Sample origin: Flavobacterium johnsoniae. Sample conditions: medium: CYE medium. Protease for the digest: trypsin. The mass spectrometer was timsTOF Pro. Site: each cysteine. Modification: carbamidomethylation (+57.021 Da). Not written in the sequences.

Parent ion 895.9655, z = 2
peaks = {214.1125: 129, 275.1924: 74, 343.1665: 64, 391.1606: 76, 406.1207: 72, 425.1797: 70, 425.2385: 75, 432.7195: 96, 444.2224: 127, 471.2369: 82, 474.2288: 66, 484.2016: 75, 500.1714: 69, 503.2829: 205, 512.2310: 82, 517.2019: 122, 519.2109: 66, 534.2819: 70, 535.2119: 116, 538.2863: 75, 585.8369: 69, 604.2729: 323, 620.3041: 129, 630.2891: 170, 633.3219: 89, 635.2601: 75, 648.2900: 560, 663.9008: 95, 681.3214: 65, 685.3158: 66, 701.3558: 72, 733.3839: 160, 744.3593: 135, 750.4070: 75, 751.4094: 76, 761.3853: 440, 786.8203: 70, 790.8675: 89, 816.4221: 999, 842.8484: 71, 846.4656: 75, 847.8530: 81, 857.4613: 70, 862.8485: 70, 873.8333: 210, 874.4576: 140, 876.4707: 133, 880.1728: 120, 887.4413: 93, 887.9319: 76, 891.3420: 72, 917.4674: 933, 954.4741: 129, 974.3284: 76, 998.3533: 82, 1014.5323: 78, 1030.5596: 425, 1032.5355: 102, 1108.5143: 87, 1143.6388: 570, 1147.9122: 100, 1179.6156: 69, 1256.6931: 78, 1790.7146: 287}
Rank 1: SGFQDIIITGGAQEINK, very strong
Modified residues: none
Elemental formula: C78H127N21O27
Theoretical neutral mass: 1789.9210 Da
Share of listed intensity explained: 48%
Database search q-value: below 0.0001
Precursor neutral mass: 1789.916 Da
Order not shown by the fragments: S1-F3, Q4-D5, G11-Q13, E14-K17
Fragment ions:
int FQD 391.1606
y4 503.2829
b5-H2O 517.2019
b5 535.2119
b6-H2O 630.2891
a7 733.3839
b7-NH3 744.3593
y14(2+) 750.4070
b7 761.3853
y8 816.4221
b8 874.4576
y9 917.4674
b10-H2O 1014.5323
y10 1030.5596
b10 1032.5355
y11 1143.6388